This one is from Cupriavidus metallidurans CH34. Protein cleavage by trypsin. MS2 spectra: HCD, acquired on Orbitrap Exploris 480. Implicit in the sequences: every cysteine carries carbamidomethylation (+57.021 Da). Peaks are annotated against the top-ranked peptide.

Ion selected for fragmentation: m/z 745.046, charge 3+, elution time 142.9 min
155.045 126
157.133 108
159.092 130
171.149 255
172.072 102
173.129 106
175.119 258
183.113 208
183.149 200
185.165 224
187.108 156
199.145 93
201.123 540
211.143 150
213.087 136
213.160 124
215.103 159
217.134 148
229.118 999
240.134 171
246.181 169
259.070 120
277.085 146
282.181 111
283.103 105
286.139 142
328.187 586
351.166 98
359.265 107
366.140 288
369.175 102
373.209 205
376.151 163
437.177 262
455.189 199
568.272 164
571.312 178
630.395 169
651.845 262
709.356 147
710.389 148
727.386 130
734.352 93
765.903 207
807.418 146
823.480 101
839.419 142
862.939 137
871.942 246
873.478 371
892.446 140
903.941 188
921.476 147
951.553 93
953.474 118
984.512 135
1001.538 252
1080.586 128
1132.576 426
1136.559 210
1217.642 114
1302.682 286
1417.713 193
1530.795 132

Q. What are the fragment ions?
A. 171.15 [internal VV-CO]; 185.17 [internal LV-CO]; 187.11 [internal DV-CO]; 199.15 [internal VV]; 201.12 [a2]; 213.16 [internal LV]; 215.10 [internal DV]; 229.12 [b2]; 246.18 [y2]; 277.09 [internal EM(ox)]; 286.14 [internal LDG]; 328.19 [b3]; 359.27 [y3]; 376.15 [internal VEM(ox)]; 630.40 [y5]; 651.85 [y12++]; 709.36 [y13++]; 765.90 [y14++]; 807.42 [y15-CH4SO++]; 839.42 [y15++]; 871.94 [y16-CH4SO++]; 873.48 [y8]; 903.94 [y16++]; 921.48 [y17-CH4SO++]; 953.47 [y17++]; 984.51 [y9-NH3]; 1001.54 [y9]; 1132.58 [y10]; 1302.68 [y12]; 1417.71 [y13]; 1530.80 [y14]

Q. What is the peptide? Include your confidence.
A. LDVVEM(ox)LDGLMQGADRDLVK [0.99]

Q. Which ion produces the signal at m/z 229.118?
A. For m/z 229.118, the assignment is b2: the first 2 residues (LD), charge 1+.